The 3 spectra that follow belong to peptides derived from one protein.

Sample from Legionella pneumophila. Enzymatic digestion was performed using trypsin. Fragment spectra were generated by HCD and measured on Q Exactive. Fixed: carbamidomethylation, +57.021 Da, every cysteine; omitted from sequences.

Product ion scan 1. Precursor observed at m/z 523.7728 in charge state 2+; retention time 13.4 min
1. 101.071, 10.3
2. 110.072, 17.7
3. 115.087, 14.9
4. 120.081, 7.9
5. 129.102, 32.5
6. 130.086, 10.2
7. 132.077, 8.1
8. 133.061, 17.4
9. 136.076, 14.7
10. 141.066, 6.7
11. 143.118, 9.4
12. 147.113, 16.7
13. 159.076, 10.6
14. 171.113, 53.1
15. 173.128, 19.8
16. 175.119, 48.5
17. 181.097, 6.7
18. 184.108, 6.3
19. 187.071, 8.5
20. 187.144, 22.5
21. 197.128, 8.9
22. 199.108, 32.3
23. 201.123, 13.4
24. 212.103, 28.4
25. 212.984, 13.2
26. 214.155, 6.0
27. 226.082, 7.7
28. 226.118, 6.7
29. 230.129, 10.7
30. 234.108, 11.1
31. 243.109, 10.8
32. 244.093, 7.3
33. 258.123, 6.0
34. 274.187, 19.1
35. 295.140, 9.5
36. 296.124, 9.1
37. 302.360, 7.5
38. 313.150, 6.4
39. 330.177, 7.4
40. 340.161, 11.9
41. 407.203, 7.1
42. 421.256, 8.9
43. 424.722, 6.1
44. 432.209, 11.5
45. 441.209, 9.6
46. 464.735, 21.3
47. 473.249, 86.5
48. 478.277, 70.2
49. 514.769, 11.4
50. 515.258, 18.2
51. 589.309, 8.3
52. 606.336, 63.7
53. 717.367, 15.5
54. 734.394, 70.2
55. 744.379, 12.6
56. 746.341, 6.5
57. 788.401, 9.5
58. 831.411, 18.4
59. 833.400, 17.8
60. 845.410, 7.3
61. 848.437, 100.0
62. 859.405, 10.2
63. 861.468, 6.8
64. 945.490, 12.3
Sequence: TPNQQGFVR
Confidence: very strong, 99%
Not ruled out: none close
Labelled peaks: y7 at 848.437; y8^2+ at 473.249; y4 at 478.277; y6 at 734.394; y5 at 606.336; a2 at 171.113; y1 at 175.119; b2 at 199.108; internal PN at 212.103; y8-NH3^2+ at 464.735; y2 at 274.187; y7-NH3 at 831.411; parent-NH3^2+ at 515.258; y6-NH3 at 717.367; y8 at 945.490; internal PNQ at 340.161; parent-H2O^2+ at 514.769; internal NQ at 243.109; imm(Q) at 101.071; b4 at 441.209; b3-H2O at 295.140; b3-NH3 at 296.124; y3 at 421.256; y5-NH3 at 589.309; imm(F) at 120.081; b2-H2O at 181.097; b3 at 313.150; internal PN-CO at 184.108; y7^2+ at 424.722

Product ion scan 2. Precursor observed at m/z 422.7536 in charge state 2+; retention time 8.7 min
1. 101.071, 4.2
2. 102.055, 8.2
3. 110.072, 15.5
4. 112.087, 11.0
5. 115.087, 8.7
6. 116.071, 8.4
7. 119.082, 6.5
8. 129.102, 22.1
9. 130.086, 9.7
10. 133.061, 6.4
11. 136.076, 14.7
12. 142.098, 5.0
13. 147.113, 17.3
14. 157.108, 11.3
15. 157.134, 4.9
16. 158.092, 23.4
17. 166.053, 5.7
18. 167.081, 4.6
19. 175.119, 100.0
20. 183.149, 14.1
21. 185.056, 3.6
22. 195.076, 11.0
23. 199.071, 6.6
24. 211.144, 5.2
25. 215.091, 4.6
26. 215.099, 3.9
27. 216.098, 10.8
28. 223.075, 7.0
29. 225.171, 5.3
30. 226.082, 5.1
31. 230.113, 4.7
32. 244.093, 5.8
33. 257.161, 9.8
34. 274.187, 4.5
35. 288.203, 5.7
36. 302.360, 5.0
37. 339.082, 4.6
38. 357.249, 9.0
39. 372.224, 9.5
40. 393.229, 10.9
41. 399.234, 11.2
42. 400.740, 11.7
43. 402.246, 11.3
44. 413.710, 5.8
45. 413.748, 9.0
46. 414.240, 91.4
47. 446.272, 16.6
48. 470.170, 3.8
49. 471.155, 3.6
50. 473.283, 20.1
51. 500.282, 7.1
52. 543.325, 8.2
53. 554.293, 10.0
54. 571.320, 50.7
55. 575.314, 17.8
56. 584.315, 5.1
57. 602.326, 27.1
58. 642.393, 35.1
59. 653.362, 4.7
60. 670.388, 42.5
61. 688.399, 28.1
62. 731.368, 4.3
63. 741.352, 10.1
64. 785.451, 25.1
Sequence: RLETAVR
Confidence: very strong, 99%
Not ruled out: none close
Labelled peaks: y1 at 175.119; parent-NH3^2+ at 414.240; b5 at 571.320; b6 at 670.388; a6 at 642.393; y6 at 688.399; y1-NH3 at 158.092; y5 at 575.314; y4 at 446.272; y1-H2O at 157.108; b3 at 399.234; imm(R-NH3) at 112.087; b5-NH3 at 554.293; y2-NH3 at 257.161; parent-H2O^2+ at 413.748; imm(E) at 102.055; a5 at 543.325; b4 at 500.282; b6-NH3 at 653.362; y2 at 274.187

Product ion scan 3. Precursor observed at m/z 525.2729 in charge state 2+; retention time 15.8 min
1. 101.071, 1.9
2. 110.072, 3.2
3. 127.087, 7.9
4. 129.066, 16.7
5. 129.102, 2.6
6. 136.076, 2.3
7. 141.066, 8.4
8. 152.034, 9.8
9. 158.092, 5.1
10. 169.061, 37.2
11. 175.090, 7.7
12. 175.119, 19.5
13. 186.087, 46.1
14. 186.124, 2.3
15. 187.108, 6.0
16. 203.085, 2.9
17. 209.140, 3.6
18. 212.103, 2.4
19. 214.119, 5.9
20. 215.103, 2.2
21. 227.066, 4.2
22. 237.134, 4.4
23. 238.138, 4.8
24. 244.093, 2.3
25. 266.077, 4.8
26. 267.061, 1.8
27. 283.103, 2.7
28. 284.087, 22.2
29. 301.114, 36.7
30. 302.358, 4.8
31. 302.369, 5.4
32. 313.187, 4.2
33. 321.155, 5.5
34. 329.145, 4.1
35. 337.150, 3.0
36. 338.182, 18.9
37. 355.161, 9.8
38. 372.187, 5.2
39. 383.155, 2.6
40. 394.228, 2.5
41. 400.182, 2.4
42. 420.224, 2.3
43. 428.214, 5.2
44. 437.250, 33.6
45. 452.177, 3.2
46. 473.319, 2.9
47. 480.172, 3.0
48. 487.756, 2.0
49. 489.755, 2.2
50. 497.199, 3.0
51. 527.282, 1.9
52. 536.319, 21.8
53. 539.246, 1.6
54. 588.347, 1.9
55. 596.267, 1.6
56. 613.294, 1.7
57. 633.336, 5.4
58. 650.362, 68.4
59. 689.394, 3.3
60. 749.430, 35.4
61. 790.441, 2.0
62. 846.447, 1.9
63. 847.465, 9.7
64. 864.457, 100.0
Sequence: GQDVNVVYR
Confidence: very strong, 99%
Not ruled out: none close
Labelled peaks: y7 at 864.457; y5 at 650.362; b2 at 186.087; b2-NH3 at 169.061; b3 at 301.114; y6 at 749.430; y3 at 437.250; b3-NH3 at 284.087; y4 at 536.319; y1 at 175.119; y2 at 338.182; internal DV-CO at 187.108; internal VN at 214.119; y2-NH3 at 321.155; y5-NH3 at 633.336; internal DVNV at 428.214; a4 at 372.187; a2 at 158.092; internal VNV at 313.187; internal DVN at 329.145; b5-NH3 at 497.199; b3-H2O at 283.103; b4-NH3 at 383.155; b4 at 400.182; internal QD at 244.093; imm(Y) at 136.076; y3-NH3 at 420.224; internal VN-CO at 186.124; internal DV at 215.103; y8-H2O^2+ at 487.756; imm(Q) at 101.071; y7-H2O at 846.447; b6 at 613.294; b6-NH3 at 596.267

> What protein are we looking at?
D-alanyl-D-alanine carboxypeptidase (dacB, A0A128MI71).

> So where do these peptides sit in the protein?
TPNQQGFVR (407-415), RLETAVR (508-514), GQDVNVVYR (519-527).

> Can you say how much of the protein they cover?
25 of 597 amino acid residues (4%).